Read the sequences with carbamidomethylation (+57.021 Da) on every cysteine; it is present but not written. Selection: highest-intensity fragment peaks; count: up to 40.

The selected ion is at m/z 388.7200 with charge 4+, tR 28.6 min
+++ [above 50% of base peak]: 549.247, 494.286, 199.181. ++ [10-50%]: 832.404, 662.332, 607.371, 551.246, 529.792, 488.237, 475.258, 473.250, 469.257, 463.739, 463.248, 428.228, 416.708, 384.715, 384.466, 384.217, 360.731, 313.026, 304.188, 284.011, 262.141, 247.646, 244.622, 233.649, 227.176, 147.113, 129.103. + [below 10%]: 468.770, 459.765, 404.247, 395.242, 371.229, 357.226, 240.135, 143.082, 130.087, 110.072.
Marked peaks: 147.113 y1 +K, 262.141 y2 +D, 488.237 y4 +PE, 244.622 y4++, 832.404 y7 +SEK, 416.708 y7++, 473.250 y8++ +L, 529.792 y9++ +L, 428.228 y11+++ +SH, 357.226 b3 +RLS, 494.286 b4 +H, 247.646 b4++, 607.371 b5 +L, 304.188 b5++, 360.731 b6++ +L, 404.247 b7++ +S, 468.770 b8++ +E, 469.257 b12+++, 129.103 y1-H2O, 130.087 y1-NH3, 395.242 b7-H2O++, 459.765 b8-H2O++, 384.217 p-H2O++++, 384.466 p-NH3++++, 199.181 internal LL-CO, 227.176 internal LL, 110.072 H immonium, 384.715 p-NH3++++ 13C
Top candidate: RLSHLLSEKPEDK
Chance of being right: 0.99
Formula: C67H114N20O22 | Calculated monoisotopic mass: 1550.8417 Da | Precursor mass error: +5.9 ppm | Matched intensity: 67% | Bond coverage: 10 of 12 | Protein match: FAST kinase domain-containing protein 4 (TBRG4, Q969Z0) | Neutral mass: 1550.851 Da | Order not fixed by the main ion series: R1-L2, P10-E11

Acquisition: In terms of species, the sample is from Homo sapiens. Precursor fragmentation: HCD.